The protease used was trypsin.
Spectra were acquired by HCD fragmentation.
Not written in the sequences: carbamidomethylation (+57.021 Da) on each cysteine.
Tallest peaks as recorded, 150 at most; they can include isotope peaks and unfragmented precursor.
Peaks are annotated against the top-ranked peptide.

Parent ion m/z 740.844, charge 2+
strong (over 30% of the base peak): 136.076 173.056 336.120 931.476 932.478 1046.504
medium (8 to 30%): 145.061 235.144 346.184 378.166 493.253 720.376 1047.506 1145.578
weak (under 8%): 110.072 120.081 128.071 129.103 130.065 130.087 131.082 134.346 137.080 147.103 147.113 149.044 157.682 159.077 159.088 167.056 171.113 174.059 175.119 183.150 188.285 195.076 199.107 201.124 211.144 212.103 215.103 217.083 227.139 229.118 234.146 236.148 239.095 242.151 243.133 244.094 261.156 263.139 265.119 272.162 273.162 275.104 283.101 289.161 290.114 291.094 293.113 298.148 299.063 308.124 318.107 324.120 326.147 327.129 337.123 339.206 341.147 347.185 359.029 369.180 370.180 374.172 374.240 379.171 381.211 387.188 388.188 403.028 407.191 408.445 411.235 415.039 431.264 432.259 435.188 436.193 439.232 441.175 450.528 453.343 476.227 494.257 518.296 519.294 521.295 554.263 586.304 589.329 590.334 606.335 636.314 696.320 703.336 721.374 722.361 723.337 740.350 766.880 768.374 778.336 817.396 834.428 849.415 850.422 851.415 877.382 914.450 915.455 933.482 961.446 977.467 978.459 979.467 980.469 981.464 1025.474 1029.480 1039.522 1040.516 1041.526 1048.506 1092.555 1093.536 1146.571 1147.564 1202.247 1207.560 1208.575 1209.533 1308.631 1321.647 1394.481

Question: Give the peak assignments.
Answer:
931.476: y8
173.056: b1
932.478: y8+i
136.076: immonium Y
336.120: b2
1046.504: y9
493.253: y4
1047.506: y9+i
378.166: YVD internal
235.144: YV-CO internal
145.061: a1
346.184: y3
720.376: y6
1145.578: y10
933.482: y8+2i
914.450: y8-NH3
175.119: y1
606.335: y5
337.123: b2+i
212.103: PN internal
834.428: y7
439.232: PNNI internal
308.124: a2
435.188: b3
326.147: PNN internal
263.139: YV internal
1029.480: y9-NH3
494.257: y4+i
1308.631: y11
174.059: b1+i
721.374: y6+i
1048.506: y9+2i
120.081: immonium F
379.171: YVD internal+i
215.103: VD internal
915.455: y8-NH3+i
441.175: DPNN internal
137.080: immonium Y+i
586.304: PNNIF internal
817.396: y7-NH3
407.191: a3
236.148: YV-CO internal+i
318.107: b2-H2O
347.185: y3+i
436.193: b3+i
289.161: y2
327.129: DPN internal
476.227: y4-NH3

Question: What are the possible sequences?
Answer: {"(+43.01)-EYVDPNNIFGNR": "high, 99%"}

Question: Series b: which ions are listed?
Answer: b1, b2 and b3.

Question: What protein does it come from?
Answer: Alkyldihydroxyacetonephosphate synthase, peroxisomal (AGPS, O00116), residues 644 to 655.